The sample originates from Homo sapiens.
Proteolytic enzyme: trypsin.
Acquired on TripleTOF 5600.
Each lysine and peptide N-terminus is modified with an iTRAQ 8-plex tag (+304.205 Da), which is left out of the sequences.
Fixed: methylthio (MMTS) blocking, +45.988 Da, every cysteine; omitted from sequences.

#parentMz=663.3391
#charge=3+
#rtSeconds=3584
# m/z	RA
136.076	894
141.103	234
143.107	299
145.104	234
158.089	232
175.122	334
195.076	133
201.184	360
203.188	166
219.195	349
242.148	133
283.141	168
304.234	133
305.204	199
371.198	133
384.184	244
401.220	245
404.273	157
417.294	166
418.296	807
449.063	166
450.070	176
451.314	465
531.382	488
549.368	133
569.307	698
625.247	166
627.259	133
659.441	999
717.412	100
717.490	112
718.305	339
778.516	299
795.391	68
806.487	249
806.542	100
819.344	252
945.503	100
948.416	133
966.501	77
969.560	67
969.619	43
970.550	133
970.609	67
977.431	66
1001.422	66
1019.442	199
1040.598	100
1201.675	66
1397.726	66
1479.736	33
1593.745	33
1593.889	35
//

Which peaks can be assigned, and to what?
136.076	imm. Y
175.122	y1
242.148	int LQ
384.184	y3-NH3
401.220	y3
418.296	b1
531.382	b2
569.307	y5
659.441	b3
718.305	y6
819.344	y7
969.560	b5
1001.422	y9-H2O
1019.442	y9
1040.598	b6

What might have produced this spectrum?
LLQFYAETCPAPER (secure, 99%)

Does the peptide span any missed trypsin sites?
None present.

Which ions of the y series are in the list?
y1, y3, y5, y6, y7 and y9.